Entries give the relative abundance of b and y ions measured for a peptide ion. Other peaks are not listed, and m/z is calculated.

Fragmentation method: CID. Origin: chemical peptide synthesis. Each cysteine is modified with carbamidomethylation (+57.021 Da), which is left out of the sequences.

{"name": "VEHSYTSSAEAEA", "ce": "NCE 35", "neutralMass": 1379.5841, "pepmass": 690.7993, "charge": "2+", "ms2": [[219.098, 30, "y2"], [290.135, 60, "y3"], [366.177, 20, "b3"], [419.177, 30, "y4"], [446.196, 10, "b8^2"], [490.214, 30, "y5"], [546.236, 110, "b10^2"], [577.246, 50, "y6"], [581.754, 400, "b11^2"], [616.273, 40, "b5"], [641.265, 10, "y12^2"], [646.276, 1000, "b12^2"], [664.278, 70, "y7"], [717.320, 70, "b6"], [765.326, 40, "y8"], [804.352, 50, "b7"], [891.384, 60, "b8"], [962.421, 110, "b9"], [1091.464, 310, "b10"], [1162.501, 350, "b11"]]}

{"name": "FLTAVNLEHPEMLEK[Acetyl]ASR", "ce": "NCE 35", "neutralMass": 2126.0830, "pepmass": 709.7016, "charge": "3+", "ms2": [[261.160, 90, "b2"], [262.151, 10, "y2"], [316.672, 10, "y5^2"], [333.188, 20, "y3"], [362.207, 40, "b3"], [373.214, 10, "y6^2"], [433.245, 60, "b4"], [438.734, 10, "y7^2"], [503.294, 50, "y4"], [513.274, 30, "b9^2"], [532.313, 60, "b5"], [551.782, 110, "y9^2"], [561.801, 50, "b10^2"], [620.311, 110, "y10^2"], [626.322, 50, "b11^2"], [632.336, 40, "y5"], [646.356, 70, "b6"], [684.832, 180, "y11^2"], [691.842, 270, "b12^2"], [741.375, 100, "y12^2"], [745.420, 40, "y6"], [748.384, 50, "b13^2"], [759.440, 50, "b7"], [798.396, 400, "y13^2"], [847.930, 440, "y14^2"], [876.461, 40, "y7"], [883.449, 260, "y15^2"], [888.483, 30, "b8"], [897.958, 90, "b15^2"], [933.973, 1000, "y16^2"], [976.993, 90, "b17^2"], [990.515, 110, "y17^2"], [1005.503, 30, "y8"], [1025.542, 20, "b9"], [1102.556, 30, "y9"], [1122.594, 10, "b10"]]}

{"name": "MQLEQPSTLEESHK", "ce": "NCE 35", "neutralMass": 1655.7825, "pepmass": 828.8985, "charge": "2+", "ms2": [[260.106, 90, "b2"], [284.172, 10, "y2"], [371.204, 100, "y3"], [373.190, 60, "b3"], [422.214, 10, "y7^2"], [500.246, 50, "y4"], [502.233, 100, "b4"], [578.286, 20, "y10^2"], [629.289, 60, "y5"], [630.292, 140, "b5"], [642.807, 20, "y11^2"], [699.349, 200, "y12^2"], [727.344, 30, "b6"], [742.373, 50, "y6"], [755.846, 50, "b13^2"], [763.378, 20, "y13^2"], [814.376, 40, "b7"], [843.421, 30, "y7"], [915.424, 20, "b8"], [930.453, 40, "y8"], [1027.505, 1000, "y9"], [1028.508, 330, "b9"], [1155.564, 150, "y10"], [1157.551, 20, "b10"], [1284.607, 140, "y11"], [1286.593, 30, "b11"], [1397.691, 130, "y12"]]}

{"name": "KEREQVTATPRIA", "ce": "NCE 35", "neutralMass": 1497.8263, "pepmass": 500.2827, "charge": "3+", "ms2": [[385.711, 57, "b6^2"], [414.246, 23, "b3"], [436.235, 34, "b7^2"], [456.293, 91, "y4"], [471.754, 57, "b8^2"], [478.780, 23, "y9^2"], [522.278, 23, "b9^2"], [557.341, 68, "y5"], [621.352, 45, "y11^2"], [628.378, 148, "y6"], [685.873, 148, "y12^2"], [705.397, 1000, "b12^2"], [729.425, 91, "y7"], [770.416, 11, "b6"]]}

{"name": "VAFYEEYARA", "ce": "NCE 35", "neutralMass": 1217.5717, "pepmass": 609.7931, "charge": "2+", "ms2": [[246.156, 90, "y2"], [317.193, 90, "y3"], [318.181, 140, "b3"], [451.206, 20, "y7^2"], [480.257, 330, "y4"], [481.245, 110, "b4"], [524.740, 600, "y8^2"], [560.259, 50, "y9^2"], [565.269, 1000, "b9^2"], [738.342, 490, "y6"], [739.330, 230, "b6"], [901.405, 410, "y7"], [902.393, 240, "b7"], [973.430, 90, "b8"], [1048.473, 370, "y8"], [1119.510, 50, "y9"]]}

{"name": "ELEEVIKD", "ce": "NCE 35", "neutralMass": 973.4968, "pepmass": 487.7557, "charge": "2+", "ms2": [[243.134, 220, "b2"], [262.140, 1000, "y2"], [302.171, 10, "y5^2"], [366.692, 40, "y6^2"], [372.177, 90, "b3"], [375.224, 610, "y3"], [421.237, 130, "b7^2"], [423.234, 40, "y7^2"], [474.292, 380, "y4"], [501.219, 10, "b4"], [600.288, 70, "b5"], [603.335, 240, "y5"], [713.372, 200, "b6"], [732.377, 360, "y6"], [841.467, 70, "b7"]]}

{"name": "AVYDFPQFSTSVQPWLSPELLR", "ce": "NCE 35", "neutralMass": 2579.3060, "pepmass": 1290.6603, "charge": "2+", "ms2": [[401.287, 10, "y3"], [596.271, 20, "b5"], [627.382, 160, "y5"], [714.414, 330, "y6"], [821.383, 20, "b7"], [827.499, 80, "y7"], [968.451, 70, "b8"], [993.028, 240, "y17^2"], [1013.578, 30, "y8"], [1055.483, 40, "b9"], [1066.562, 150, "y18^2"], [1110.631, 1000, "y9"], [1124.076, 10, "y19^2"], [1156.531, 50, "b10"], [1205.608, 10, "y20^2"], [1238.689, 470, "y10"], [1243.563, 30, "b11"], [1255.142, 10, "y21^2"], [1337.758, 90, "y11"], [1342.631, 90, "b12"], [1424.790, 140, "y12"], [1470.690, 260, "b13"], [1525.837, 90, "y13"], [1612.869, 150, "y14"], [1753.822, 30, "b15"], [1759.938, 50, "y15"], [1866.906, 110, "b16"], [1953.938, 50, "b17"], [1985.049, 90, "y17"]]}

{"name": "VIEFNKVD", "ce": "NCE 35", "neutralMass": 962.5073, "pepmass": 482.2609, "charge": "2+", "ms2": [[213.160, 350, "b2"], [233.113, 90, "y2"], [342.202, 110, "b3"], [361.208, 20, "y3"], [366.208, 60, "b6^2"], [376.185, 30, "y6^2"], [415.742, 190, "b7^2"], [432.727, 60, "y7^2"], [475.251, 60, "y4"], [489.271, 20, "b4"], [603.314, 20, "b5"], [622.320, 230, "y5"], [731.409, 100, "b6"], [751.362, 1000, "y6"], [830.477, 270, "b7"], [864.446, 20, "y7"]]}

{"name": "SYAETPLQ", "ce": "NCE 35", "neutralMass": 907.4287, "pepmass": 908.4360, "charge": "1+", "ms2": [[260.160, 10, "y2"], [357.213, 1000, "y3"], [458.261, 220, "y4"], [552.230, 100, "b5"], [587.304, 50, "y5"], [649.283, 40, "b6"], [658.341, 100, "y6"], [762.367, 330, "b7"]]}

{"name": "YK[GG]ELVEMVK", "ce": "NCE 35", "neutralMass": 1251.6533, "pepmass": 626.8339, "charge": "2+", "ms2": [[246.181, 40, "y2"], [253.636, 80, "y4^2"], [359.712, 10, "y6^2"], [374.205, 20, "b5^2"], [377.222, 110, "y3"], [406.208, 210, "b2"], [438.727, 30, "b6^2"], [504.247, 30, "b7^2"], [506.264, 220, "y4"], [535.251, 160, "b3"], [545.302, 210, "y8^2"], [553.781, 80, "b8^2"], [605.333, 230, "y5"], [648.335, 70, "b4"], [718.417, 250, "y6"], [747.404, 140, "b5"], [847.459, 1000, "y7"], [876.446, 100, "b6"], [1007.487, 110, "b7"], [1089.597, 30, "y8"], [1106.555, 190, "b8"]]}

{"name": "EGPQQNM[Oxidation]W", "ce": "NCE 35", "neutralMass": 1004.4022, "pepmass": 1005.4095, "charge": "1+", "ms2": [[352.133, 38, "y2"], [412.183, 19, "b4"], [466.175, 321, "y3"], [540.241, 94, "b5"], [594.234, 226, "y4"], [654.284, 113, "b6"], [801.320, 302, "b7"], [819.345, 1000, "y6"], [876.367, 132, "y7"]]}

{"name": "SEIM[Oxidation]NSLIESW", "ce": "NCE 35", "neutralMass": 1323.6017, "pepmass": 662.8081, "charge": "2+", "ms2": [[205.097, 750, "y1"], [217.082, 75, "b2"], [292.129, 800, "y2"], [330.166, 75, "b3"], [421.172, 550, "y3"], [477.201, 325, "b4"], [534.256, 950, "y4"], [591.244, 400, "b5"], [647.340, 675, "y5"], [678.276, 275, "b6"], [734.372, 225, "y6"], [791.360, 675, "b7"], [848.415, 250, "y7"], [904.444, 1000, "b8"], [995.450, 125, "y8"], [1033.487, 850, "b9"], [1120.519, 750, "b10"]]}

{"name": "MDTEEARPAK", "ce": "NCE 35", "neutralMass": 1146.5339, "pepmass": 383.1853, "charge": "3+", "ms2": [[247.075, 120, "b2"], [271.674, 210, "y5^2"], [315.203, 10, "y3"], [336.195, 40, "y6^2"], [348.122, 20, "b3"], [400.717, 60, "y7^2"], [451.241, 550, "y8^2"], [508.754, 1000, "y9^2"], [606.208, 20, "b5"], [671.383, 20, "y6"]]}

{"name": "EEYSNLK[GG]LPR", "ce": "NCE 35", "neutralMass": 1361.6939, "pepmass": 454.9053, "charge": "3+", "ms2": [[136.589, 50, "y2^2"], [175.119, 20, "y1"], [193.132, 20, "y3^2"], [259.092, 10, "b2"], [272.172, 410, "y2"], [314.200, 820, "y4^2"], [370.742, 190, "y5^2"], [385.256, 1000, "y3"], [427.764, 240, "y6^2"], [471.280, 410, "y7^2"], [489.730, 20, "b7^2"], [552.812, 320, "y8^2"], [623.231, 10, "b5"], [627.394, 30, "y4"], [736.315, 40, "b6"]]}